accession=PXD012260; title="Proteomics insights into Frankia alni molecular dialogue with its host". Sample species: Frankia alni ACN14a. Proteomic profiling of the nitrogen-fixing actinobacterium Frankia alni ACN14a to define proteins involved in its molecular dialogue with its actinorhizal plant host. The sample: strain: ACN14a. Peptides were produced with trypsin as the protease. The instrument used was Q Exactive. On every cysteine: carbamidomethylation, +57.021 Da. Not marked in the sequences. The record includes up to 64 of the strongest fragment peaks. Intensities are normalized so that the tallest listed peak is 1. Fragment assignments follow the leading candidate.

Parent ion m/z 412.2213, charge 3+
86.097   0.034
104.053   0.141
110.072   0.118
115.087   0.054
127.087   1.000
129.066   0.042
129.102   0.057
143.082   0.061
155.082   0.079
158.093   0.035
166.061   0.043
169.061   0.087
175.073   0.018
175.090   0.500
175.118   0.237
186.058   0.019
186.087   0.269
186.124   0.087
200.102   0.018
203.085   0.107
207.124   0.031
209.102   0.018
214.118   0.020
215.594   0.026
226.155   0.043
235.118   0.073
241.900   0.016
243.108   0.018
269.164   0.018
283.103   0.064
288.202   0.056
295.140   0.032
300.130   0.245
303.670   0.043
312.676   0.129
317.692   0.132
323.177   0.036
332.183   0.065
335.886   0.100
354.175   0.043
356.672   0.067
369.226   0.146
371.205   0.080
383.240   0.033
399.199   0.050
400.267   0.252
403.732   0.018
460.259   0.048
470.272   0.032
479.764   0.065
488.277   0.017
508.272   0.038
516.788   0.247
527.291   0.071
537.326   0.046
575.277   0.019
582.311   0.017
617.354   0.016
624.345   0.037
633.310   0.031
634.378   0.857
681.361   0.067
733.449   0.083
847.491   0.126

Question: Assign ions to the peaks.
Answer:
104.053 imm M
110.072 imm H
158.093 y1-NH3
175.090 a2
175.118 y1
186.087 int. GQ
186.124 int. NV-CO
203.085 b2
207.124 int. PH-CO
214.118 int. NV
226.155 int. PK
235.118 int. PH
243.108 int. QN
269.164 y4 2+
300.130 int. GQN
317.692 y5 2+
383.240 y3-NH3
399.199 int. GQNV
400.267 y3
479.764 y8-NH3 2+
488.277 y8 2+
508.272 y9-NH3 2+
516.788 y9 2+
537.326 y4
582.311 y10 2+
617.354 y5-NH3
634.378 y5
733.449 y6
847.491 y7

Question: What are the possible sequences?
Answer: AMGQNVPHPKR
Estimated confidence: 0.99
Alternatives: none found

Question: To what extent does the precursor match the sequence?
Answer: m/z calculated: 412.2206. Resulting error: +1.6 ppm.

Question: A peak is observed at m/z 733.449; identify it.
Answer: The signal at m/z 733.449 corresponds to y6, namely the last 6 residues (VPHPKR), charge 1+.

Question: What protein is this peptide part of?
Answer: Chaperone protein HtpG (htpG, Q0RIP0), residues 572 to 582.

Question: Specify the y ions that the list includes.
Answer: y1, y3, y4, y5, y6, y7, y8, y9 and y10.